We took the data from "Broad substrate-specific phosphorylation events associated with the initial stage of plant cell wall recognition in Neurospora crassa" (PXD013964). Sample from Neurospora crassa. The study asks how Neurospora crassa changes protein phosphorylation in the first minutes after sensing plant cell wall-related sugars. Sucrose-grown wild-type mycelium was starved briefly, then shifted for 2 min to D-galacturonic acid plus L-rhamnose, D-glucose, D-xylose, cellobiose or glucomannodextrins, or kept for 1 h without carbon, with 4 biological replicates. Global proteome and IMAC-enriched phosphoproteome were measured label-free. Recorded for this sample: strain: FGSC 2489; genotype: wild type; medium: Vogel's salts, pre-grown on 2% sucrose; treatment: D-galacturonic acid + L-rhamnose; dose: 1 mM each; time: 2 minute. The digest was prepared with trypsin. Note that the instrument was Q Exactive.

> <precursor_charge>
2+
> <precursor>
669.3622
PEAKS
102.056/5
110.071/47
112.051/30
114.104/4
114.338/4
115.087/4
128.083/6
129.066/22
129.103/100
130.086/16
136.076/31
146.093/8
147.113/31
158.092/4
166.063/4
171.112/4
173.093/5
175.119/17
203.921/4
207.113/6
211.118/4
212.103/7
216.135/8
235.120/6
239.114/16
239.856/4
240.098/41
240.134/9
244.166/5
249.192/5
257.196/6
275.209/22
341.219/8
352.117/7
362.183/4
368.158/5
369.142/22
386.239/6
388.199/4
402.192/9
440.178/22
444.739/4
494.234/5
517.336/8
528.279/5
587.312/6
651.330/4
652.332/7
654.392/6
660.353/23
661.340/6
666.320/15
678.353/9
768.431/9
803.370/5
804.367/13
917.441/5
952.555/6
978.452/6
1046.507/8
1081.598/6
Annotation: 129.103 = y1-18; 110.071 = imm. H; 240.098 = b2-17; 147.113 = y1; 660.353 = precursor-18^2; 440.178 = b4-17; 275.209 = y2; 369.142 = b3-17; 239.114 = b2-18; 130.086 = y1-17; 666.320 = b6-18; 804.367 = b7-17; 402.192 = b7-18^2; 768.431 = y6; 517.336 = y4; 1046.507 = b9-17; 654.392 = y5; 386.239 = y3-18; 952.555 = y8; 1081.598 = y9; 587.312 = b10-18^2; 257.196 = y2-18; 494.234 = int. NHLE; 368.158 = b3-18; 803.370 = b7-18; 102.056 = imm. E; 917.441 = b8-17
Assignment: QQEALNHLEKK (0.99)
Modified residues: none
Molecular formula: C57H96N18O19
Bond coverage: 7 of 10
Source protein: Proteasome subunit alpha type 6 (pca-1, Q7S051)
Residues: 170-180
Species: Neurospora crassa
Order taken from the database: A4-L5, L8-E9